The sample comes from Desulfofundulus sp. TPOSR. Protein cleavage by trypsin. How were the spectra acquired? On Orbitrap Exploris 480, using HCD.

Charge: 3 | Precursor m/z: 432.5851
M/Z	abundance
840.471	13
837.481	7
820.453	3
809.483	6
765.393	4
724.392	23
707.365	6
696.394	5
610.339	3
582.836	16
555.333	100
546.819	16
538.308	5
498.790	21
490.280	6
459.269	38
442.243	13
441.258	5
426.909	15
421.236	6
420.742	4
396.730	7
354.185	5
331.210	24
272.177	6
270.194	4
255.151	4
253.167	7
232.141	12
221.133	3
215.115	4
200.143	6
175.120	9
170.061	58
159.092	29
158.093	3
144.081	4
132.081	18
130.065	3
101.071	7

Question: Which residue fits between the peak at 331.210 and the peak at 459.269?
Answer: The distance between the peaks is 128.059, which fits the residue mass of glutamine (Q), 128.059.

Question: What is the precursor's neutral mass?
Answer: Result 1294.733 Da; calc: (m/z − 1.00728) × 3.

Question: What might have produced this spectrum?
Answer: WLRPNGLQVGR, 99%

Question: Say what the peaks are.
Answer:
555.333,y10²⁺
459.269,y4
159.092,Imm-W
331.210,y3
724.392,b6
498.790,y9²⁺
546.819,y10-NH3²⁺
426.909,precursor-NH3³⁺
442.243,y4-NH3
840.471,y8
232.141,y2
175.120,y1
101.071,Imm-Q
837.481,b7
490.280,y9-NH3²⁺
707.365,b6-NH3
272.177,a2
809.483,a7
696.394,a6
354.185,b6-NH3²⁺
441.258,y4-H2O
215.115,y2-NH3
270.194,internal LR
420.742,y8²⁺
158.093,y1-NH3
820.453,b7-NH3